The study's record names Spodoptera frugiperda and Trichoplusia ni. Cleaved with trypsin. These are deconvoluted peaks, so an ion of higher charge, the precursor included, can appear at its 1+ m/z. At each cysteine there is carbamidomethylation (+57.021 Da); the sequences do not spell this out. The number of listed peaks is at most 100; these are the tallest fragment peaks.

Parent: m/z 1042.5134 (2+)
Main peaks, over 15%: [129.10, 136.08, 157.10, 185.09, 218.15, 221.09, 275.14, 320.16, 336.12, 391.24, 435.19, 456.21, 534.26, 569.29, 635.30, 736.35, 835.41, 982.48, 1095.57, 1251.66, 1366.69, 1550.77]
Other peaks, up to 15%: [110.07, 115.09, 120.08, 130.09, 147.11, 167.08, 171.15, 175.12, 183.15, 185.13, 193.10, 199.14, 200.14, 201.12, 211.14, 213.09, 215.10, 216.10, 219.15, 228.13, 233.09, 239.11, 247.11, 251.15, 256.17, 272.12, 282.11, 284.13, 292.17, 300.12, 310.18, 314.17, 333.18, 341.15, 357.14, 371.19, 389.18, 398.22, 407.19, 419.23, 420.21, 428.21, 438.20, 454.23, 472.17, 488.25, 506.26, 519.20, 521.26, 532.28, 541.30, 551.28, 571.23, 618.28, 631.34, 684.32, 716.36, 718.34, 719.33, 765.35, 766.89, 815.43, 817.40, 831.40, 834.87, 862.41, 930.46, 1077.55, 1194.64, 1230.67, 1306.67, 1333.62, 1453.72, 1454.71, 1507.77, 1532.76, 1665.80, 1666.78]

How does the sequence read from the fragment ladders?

A neutral mass of 2083.012 Da follows from the precursor at m/z 1042.5134 with charge 2+.

y ladder (C-terminus first), start = water + proton (19.018):
y1 147.11: +128.09 = K
y2 218.15: +71.04 = A
y3 333.18: +115.03 = D
y4 420.21: +87.03 = S
y5 521.26: +101.05 = T
y6 635.30: +114.04 = N
y7 736.35: +101.05 = T
y8 835.41: +99.06 = V
y9 982.48: +147.07 = F
y10 1095.57: +113.09 = L/I
y11 1194.64: +99.07 = V
y12 1251.66: +57.02 = G
y13 1366.69: +115.03 = possibly D
y14 1453.72: +87.03 = S
y15 1550.77: +97.05 = P
y16 1665.80: +115.03 = D
Subtracting the last y ion from MH+: 418.22 = an open gap

b series, reading in from the N-terminus, initial value a proton (1.007):
b2 221.09: +220.08 = a mass that would fit G + Y
b3 320.16: +99.07 = V
b4 419.23: +99.07 = V
b5 534.26: +115.03 = D
b7 718.34: +184.08 = a mass that would fit P + S

Reading, N- to C-terminus: <gap 220.08>VVDPS<gap 115.03>GVLFVTNTSDAK (unresolved stretches are given as masses). L = Leu or Ile.

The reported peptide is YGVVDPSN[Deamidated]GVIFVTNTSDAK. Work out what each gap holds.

YG weighs 220.085, for the gap of 220.08.
N[Deamidated] weighs 115.027, for the gap of 115.03.
The whole peptide comes to 2083.011 Da, against 2083.012 measured.

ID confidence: confident
Explained peaks: [(120.08, "immonium F"), (129.10, "y1-H2O"), (130.09, "y1-NH3"), (136.08, "immonium Y"), (147.11, "y1"), (157.10, "int. GV"), (167.08, "int. PS-H2O"), (171.15, "int. VV-CO"), (185.09, "int. PS"), (193.10, "a2"), (199.14, "int. VV"), (200.14, "y2-H2O"), (201.12, "y2-NH3"), (213.09, "int. DP"), (215.10, "int. VD"), (216.10, "int. TN"), (218.15, "y2"), (221.09, "b2"), (256.17, "int. GVV"), (272.12, "int. N[Deamidated]GV"), (282.11, "int. DPS-H2O"), (292.17, "a3"), (300.12, "int. DPS"), (314.17, "int. VVD"), (320.16, "b3"), (333.18, "y3"), (357.14, "int. PSN[Deamidated]G"), (371.19, "int. GVVD"), (391.24, "a4"), (419.23, "b4"), (420.21, "y4"), (456.21, "int. PSN[Deamidated]GV"), (506.26, "a5"), (521.26, "y5"), (534.26, "b5"), (569.29, "int. PSN[Deamidated]GVI"), (618.28, "y6-NH3"), (635.30, "y6"), (718.34, "b7"), (736.35, "y7"), (766.89, "y15-H2O++"), (817.40, "y8-H2O"), (835.41, "y8"), (982.48, "y9"), (1095.57, "y10"), (1194.64, "y11"), (1251.66, "y12"), (1366.69, "y13"), (1453.72, "y14"), (1532.76, "y15-H2O"), (1550.77, "y15"), (1665.80, "y16")]